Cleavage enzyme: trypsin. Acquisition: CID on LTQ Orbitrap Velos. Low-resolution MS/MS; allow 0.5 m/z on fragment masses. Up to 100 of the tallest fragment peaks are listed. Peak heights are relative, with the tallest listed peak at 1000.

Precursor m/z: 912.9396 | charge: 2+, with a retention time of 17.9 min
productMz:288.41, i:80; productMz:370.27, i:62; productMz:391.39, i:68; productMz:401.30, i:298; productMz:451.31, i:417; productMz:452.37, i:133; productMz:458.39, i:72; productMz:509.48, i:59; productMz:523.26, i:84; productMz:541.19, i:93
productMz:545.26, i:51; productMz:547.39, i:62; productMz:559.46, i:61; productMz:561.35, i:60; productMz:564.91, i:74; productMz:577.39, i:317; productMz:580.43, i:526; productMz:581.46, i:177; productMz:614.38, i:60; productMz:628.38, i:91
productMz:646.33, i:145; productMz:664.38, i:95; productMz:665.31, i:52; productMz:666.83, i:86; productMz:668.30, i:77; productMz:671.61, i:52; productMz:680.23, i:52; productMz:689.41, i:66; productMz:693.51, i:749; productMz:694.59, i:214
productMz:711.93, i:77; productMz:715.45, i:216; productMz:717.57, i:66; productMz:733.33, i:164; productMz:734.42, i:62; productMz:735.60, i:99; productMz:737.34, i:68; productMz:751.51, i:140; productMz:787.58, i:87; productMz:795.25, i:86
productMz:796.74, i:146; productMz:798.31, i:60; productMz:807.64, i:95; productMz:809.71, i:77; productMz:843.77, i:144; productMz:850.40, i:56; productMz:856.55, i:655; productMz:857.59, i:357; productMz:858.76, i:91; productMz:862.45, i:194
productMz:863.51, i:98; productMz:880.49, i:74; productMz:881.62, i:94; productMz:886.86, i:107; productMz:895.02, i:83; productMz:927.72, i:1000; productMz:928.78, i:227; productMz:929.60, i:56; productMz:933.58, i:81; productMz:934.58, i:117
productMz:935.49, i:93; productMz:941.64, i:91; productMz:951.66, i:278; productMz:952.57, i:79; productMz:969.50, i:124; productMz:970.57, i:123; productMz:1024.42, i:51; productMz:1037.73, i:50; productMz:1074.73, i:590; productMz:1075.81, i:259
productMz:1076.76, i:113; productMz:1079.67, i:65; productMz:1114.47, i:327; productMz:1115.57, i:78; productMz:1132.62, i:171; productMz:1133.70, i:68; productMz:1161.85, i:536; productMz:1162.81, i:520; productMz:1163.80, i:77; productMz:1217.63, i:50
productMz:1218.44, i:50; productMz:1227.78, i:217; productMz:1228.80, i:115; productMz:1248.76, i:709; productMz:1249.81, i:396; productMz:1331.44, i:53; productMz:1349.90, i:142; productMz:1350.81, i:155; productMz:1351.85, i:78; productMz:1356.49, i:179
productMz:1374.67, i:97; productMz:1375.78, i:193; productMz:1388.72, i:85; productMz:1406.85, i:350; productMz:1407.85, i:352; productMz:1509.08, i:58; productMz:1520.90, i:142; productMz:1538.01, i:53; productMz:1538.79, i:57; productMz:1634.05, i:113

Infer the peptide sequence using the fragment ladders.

A neutral mass of 1823.865 Da follows from the precursor at m/z 912.9396 with charge 2+.

y fragments, read from the C-terminus, starting with one water and one proton (19.018):
y2 288.41: +269.39 = a gap that could be L/I + R
y3 451.31: +162.90 = Y
y4 580.43: +129.12 = E
y5 693.51: +113.08 = L/I
y6 856.55: +163.04 = Y
y7 927.72: +71.17 = A
y8 1074.73: +147.01 = F
y9 1161.85: +87.12 = S
y10 1248.76: +86.91 = S
y11 1349.90: +101.14 = T
y12 1406.85: +56.95 = G
From the last y ion to the whole peptide (MH+): 418.02 = unidentified residues

b ions read from the N-terminal end; the starting point is a proton (1.007):
b ion 577.39: +576.38 = unidentified residues
b ion 664.38: +86.99 = S
b ion 751.51: +87.13 = S
b ion 969.50: +217.99 = a gap that could be A + F, or A + M(+15.99), or M + S
b ion 1132.62: +163.12 = Y
b ion 1374.67: +242.05 = a gap that could be E + L/I, or K/Q + N
End of the b ladder to MH+ - H2O: 432.19 = unidentified residues

Putting the steps together: (418.02 Da)GTSSFAYLEY(269.39 Da). This is not a full sequence. Read L as L or I.

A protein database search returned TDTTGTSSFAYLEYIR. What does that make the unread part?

418.02: TDTT, 418.170 by calculation
269.39: IR, 269.185 by calculation
The peptide's calculated mass is 1823.858 Da.

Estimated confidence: near certain
Fragment assignments: y(7) (927.72) | y(5) (693.51) | y(10) (1248.76) | y(6) (856.55) | y(8) (1074.73) | y(9) (1161.85) | y(4) (580.43) | y(3) (451.31) | y(10) 13C (1249.81) | y(6) 13C (857.59) | y(12) 13C (1407.85) | y(12) (1406.85) | b(6) (577.39) | b(4)-H2O (401.30) | y(8) 13C (1075.81) | y(7) 13C (928.78) | y(5) 13C (694.59) | y(15)^2 (862.45) | b(11) (1132.62) | b(8)-H2O (733.33) | b(7)-H2O (646.33) | y(11) (1349.90) | b(8) (751.51) | y(3) 13C (452.37) | b(10) (969.50) | b(13) (1374.67) | b(7) (664.38) | y(2) (288.41) | b(9)-H2O (880.49) | b(5)-H2O (458.39) | b(11) 13C (1133.70) | a(4) (391.39) | b(6)-H2O (559.46) | b(7) 13C (665.31) | a(12) (1217.63)